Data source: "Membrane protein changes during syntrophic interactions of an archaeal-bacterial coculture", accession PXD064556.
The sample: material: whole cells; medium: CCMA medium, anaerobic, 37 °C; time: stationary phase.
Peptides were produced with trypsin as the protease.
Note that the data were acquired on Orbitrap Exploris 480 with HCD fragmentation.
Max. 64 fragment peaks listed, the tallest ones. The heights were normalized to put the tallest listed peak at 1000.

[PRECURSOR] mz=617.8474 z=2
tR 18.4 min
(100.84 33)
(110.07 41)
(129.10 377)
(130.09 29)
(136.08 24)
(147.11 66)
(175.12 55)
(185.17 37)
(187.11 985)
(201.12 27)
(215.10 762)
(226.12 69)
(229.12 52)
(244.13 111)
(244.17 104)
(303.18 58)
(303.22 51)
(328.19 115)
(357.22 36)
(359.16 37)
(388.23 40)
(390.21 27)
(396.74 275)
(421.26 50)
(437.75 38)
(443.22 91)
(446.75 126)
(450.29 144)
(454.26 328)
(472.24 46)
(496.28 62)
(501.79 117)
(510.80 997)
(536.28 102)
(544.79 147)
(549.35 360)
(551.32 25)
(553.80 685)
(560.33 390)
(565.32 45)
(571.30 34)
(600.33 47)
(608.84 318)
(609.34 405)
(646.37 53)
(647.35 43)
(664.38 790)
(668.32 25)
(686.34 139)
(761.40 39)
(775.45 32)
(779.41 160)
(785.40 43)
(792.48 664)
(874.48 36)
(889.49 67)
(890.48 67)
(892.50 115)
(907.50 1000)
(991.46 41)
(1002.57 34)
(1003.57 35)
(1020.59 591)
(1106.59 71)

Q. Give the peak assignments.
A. y7 = 907.50, y8++ = 510.80, a2 = 187.11, y5 = 664.38, b2 = 215.10, y6 = 792.48, y8 = 1020.59, prec-NH3++ = 609.34, y9++ = 560.33, y1-H2O = 129.10, y4 = 549.35, y7++ = 454.26, prec-H2O++ = 608.84, y6++ = 396.74, b9++ = 544.79, y3 = 450.29, b6 = 686.34, y8-H2O++ = 501.79, b3 = 328.19, internal-DK = 244.13, b9-NH3++ = 536.28, b4 = 443.22, y7-NH3 = 890.48, y7-H2O = 889.49, y1 = 147.11, y5-H2O = 646.37, internal-LD = 229.12, y2 = 303.22, internal-LDKD = 472.24, b7 = 785.40, y5-NH3 = 647.35, y6-NH3++ = 388.23, internal-LDK = 357.22, y8-NH3 = 1003.57, y8-H2O = 1002.57, y6-NH3 = 775.45, y1-NH3 = 130.09, internal-LD-CO = 201.12, y9-H2O++ = 551.32

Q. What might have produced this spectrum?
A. DVLDKDVFRK, probability 99%

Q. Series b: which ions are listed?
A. b2, b3, b4, b6, b7 and b9.

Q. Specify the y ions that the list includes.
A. y1, y2, y3, y4, y5, y6, y7, y8 and y9.

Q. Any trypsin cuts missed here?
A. 2 missed: after K5 and R9.

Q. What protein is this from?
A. Phosphoribosylaminoimidazole-succinocarboxamide synthase (purC, Q6LZT3, Methanococcus maripaludis), residues 217 to 226.